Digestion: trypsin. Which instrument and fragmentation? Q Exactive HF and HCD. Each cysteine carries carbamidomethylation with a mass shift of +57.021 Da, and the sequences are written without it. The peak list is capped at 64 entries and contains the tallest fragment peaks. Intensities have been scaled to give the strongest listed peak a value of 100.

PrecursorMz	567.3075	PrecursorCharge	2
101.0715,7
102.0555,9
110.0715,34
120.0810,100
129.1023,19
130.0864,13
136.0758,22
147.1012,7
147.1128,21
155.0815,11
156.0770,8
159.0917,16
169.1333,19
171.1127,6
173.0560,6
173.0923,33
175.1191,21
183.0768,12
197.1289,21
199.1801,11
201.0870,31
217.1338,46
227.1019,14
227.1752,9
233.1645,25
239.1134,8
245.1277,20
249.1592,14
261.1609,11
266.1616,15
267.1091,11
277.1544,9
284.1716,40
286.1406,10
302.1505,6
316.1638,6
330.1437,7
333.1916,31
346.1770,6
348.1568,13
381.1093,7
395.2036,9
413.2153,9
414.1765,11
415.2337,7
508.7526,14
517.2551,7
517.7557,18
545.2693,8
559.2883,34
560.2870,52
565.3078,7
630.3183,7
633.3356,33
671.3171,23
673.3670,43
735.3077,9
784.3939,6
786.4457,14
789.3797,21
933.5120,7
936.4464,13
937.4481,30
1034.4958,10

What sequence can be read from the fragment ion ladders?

The precursor has m/z 567.3075 and charge 2+, which gives a neutral mass of 1132.600 Da.

y series, C-terminal residue first, counted from water plus a proton (19.018):
y1 147.1128: +128.0950 = K
y2 284.1716: +137.0588 = H
y3 413.2153: +129.0437 = E
y4 560.2870: +147.0717 = F
y5 673.3670: +113.0800 = L/I
y6 786.4457: +113.0787 = L/I
y7 933.5120: +147.0663 = F
Gap from the last y ion to MH+: 200.10 = a gap that may be A + E (this step gives no order)

Reading from the N-terminal end, the b series starts at a proton (1.007):
b2 201.0870: +200.0797 = a gap that may be A + E (this step gives no order)
b3 348.1568: +147.0698 = F

That gives {200.0797}FLLFEHK; these steps do not settle the rest. I and L are not distinguished.

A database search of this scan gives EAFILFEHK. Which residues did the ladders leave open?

Gap 200.0797 -> EA (200.080)
Total: 1132.592 Da calculated, 1132.600 Da from the precursor.

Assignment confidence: 0.90
Matched peaks:
a1: 102.06
immonium H: 110.07
immonium F: 120.08
y1-H2O: 129.10
y1-NH3: 130.09
y1: 147.11
a2: 173.09
b2-H2O: 183.08
b2: 201.09
y2-H2O: 266.16
y2: 284.17
b3-H2O: 330.14
b3: 348.16
y3-H2O: 395.20
y3: 413.22
internal FEH: 414.18
y4: 560.29
y5: 673.37
y6: 786.45
y7: 933.51